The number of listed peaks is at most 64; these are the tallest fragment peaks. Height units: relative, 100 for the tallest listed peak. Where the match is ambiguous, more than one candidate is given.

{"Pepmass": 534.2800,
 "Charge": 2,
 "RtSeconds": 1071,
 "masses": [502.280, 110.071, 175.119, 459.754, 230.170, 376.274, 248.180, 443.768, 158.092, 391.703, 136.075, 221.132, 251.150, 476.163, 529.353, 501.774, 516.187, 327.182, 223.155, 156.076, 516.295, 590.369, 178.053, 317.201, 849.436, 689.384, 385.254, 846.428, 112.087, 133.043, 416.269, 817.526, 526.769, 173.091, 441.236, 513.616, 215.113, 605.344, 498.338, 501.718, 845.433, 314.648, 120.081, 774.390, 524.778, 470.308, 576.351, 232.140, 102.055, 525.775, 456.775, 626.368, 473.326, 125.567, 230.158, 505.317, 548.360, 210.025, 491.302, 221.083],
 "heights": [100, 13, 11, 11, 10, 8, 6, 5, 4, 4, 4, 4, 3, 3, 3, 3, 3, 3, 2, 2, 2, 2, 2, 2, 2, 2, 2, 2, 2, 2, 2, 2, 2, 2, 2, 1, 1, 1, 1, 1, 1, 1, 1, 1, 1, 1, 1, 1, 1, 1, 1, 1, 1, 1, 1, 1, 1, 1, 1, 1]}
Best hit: [TMT6plex]-SVLC[Carbamidomethyl]M[Oxidation]GR
ID confidence: fairly high
Alternatives: -
Formula: C40[13C]4H79N12[15N]O13S2
Theoretical neutral mass: 1066.5466 Da
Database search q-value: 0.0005
Protein match: Adenylosuccinate lyase (DQK91_03255, A0A6P1ZMV8)
Species: Oceanidesulfovibrio marinus
Precursor neutral mass: 1066.545 Da
Matched peaks: immonium R-17 112.087 | immonium C(cam) 133.043 | y1-17 158.092 | y1 175.119 | y2-17 215.113 | tag ion 230.170 | y2 232.140 | b1 317.201 | b2 416.269 | precursor-64^2+ 502.280 | b3 529.353 | b4 689.384

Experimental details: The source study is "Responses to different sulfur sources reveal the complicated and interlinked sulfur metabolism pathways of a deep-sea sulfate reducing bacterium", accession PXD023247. Sample source (organism): Oceanidesulfovibrio marinus. Sample details: run type: fraction series; strain: CS1; material: cells. The sample was digested using trypsin. Fragmentation by HCD; spectra measured on Q Exactive Plus.